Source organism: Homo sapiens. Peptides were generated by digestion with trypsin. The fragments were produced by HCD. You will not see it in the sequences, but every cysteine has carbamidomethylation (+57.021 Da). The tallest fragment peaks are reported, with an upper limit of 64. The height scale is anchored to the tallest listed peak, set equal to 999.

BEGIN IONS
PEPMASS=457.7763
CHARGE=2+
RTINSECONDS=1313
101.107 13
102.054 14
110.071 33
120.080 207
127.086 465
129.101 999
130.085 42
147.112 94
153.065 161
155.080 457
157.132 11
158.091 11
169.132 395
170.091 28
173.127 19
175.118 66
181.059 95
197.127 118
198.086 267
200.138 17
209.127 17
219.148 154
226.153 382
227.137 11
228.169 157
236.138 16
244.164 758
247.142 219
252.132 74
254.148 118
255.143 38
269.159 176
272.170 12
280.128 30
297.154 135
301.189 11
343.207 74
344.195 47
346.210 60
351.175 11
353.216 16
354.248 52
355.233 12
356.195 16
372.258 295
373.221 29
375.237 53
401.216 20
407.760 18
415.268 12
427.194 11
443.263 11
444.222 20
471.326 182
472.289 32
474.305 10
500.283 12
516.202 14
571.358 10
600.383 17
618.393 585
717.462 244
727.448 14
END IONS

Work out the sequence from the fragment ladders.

The neutral mass calculated from the precursor m/z 457.7763 and charge 2+ is 913.538 Da.

y ladder, read from the C-terminal end, beginning with water plus a proton (19.018):
y1 147.112: +128.094 = K
y2 244.164: +97.052 = P
y3 372.258: +128.094 = K
y4 471.326: +99.068 = V
y5 618.393: +147.067 = F
y6 717.462: +99.069 = V
End of the y ladder to MH+: 197.08 = an open gap

For the b series, read from the N-terminus and start from a proton (1.007):
b(n) 198.086: +197.079 = an open gap
b(n) 297.154: +99.068 = V
b(n) 444.222: +147.068 = F

Result: [197.079]VFVKPK, incomplete where a mass is shown.

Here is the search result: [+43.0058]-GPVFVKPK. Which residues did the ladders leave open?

197.079 Da is [+43.0058]-GP, whose residues add up to 197.080.
Whole peptide: calculated 913.539 Da, measured 913.538.

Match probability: 99%
Ion assignments:
Imm-K 101.107
Imm-F 120.080
y1-H2O 129.101
y1-NH3 130.085
y1 147.112
PV-CO internal 169.132
a2 170.091
PV internal 197.127
b2 198.086
VF-CO internal 219.148
y2-H2O 226.153
y2-NH3 227.137
VK internal 228.169
y2 244.164
VF internal 247.142
a3 269.159
b3 297.154
y5-NH3++ 301.189
PVF internal 344.195
VFV internal 346.210
y3-H2O 354.248
y3-NH3 355.233
y3 372.258
FVK internal 375.237
y7++ 407.760
PVFV internal 443.263
b4 444.222
y4 471.326
FVKP internal 472.289
VFVK internal 474.305
PVFVK internal 571.358
y5 618.393
y6 717.462